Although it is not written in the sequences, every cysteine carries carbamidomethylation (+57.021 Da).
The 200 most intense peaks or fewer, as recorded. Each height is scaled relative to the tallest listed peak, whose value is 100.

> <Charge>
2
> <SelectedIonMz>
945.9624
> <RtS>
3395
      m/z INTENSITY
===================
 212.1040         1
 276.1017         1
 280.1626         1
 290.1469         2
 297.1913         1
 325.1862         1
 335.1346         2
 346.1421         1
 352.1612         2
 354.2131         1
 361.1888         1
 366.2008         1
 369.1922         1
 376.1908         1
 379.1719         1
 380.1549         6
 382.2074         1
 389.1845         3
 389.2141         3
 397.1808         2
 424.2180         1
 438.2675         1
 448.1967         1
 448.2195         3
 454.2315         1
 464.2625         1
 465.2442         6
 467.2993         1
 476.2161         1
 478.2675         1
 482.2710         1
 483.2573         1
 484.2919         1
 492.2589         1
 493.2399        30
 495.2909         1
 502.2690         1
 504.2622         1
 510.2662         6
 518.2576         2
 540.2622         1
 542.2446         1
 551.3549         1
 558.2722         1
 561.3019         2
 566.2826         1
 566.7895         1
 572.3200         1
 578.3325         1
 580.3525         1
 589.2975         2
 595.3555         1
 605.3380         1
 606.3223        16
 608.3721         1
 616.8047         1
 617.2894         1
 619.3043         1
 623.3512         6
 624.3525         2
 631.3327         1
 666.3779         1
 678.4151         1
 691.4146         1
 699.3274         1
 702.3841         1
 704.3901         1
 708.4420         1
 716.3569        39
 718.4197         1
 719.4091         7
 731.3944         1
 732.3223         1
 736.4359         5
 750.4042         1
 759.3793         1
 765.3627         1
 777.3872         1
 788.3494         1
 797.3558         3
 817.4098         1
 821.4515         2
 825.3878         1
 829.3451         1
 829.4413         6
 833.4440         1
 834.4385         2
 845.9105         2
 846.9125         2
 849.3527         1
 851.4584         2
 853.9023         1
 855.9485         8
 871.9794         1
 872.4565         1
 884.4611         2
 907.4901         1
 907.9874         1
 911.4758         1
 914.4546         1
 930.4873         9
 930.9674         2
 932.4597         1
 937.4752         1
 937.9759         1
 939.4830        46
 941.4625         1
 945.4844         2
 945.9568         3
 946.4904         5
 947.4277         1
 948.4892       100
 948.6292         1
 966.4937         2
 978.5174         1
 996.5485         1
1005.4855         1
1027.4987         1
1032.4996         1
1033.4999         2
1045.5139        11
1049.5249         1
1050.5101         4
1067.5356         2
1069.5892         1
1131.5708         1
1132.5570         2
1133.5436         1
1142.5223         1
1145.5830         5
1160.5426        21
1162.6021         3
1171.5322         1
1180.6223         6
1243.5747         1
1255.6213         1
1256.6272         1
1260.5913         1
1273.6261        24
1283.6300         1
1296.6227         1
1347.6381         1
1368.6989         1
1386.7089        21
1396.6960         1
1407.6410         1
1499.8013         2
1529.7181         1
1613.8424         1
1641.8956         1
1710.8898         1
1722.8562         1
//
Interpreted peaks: 504.2622: y4, 704.3901: y6 +SL, 1045.5139: y9 +PDE, 1132.5570: y10 +S, 1260.5913: y11 +Q, 1407.6410: y12 +M[Oxidation], 797.3558: y13^2 +W, 853.9023: y14^2 +I, 484.2919: b4, 631.3327: b5 +M[Oxidation], 759.3793: b6 +Q, 1027.4987: y9-18, 1243.5747: y11-17, 788.3494: y13-18^2, 945.9568: parent^2
Peptide: ALIWM[Oxidation]QSPDESLDELK, 90%
Mods: oxidation on M5
Formula: C83H131N19O29S
Error: +1.1 ppm
Intensity explained: 5%
Bond coverage: 8 of 15

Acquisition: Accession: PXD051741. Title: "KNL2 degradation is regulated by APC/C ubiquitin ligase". Sample: Arabidopsis thaliana. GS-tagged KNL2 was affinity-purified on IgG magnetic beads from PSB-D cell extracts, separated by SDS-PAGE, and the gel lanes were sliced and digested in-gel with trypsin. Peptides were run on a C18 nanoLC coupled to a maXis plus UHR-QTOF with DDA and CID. Experimental condition: extract: IgG bead affinity purification, in-gel tryptic digest. Proteolysis was carried out with trypsin. What were the spectra measured on? maXis.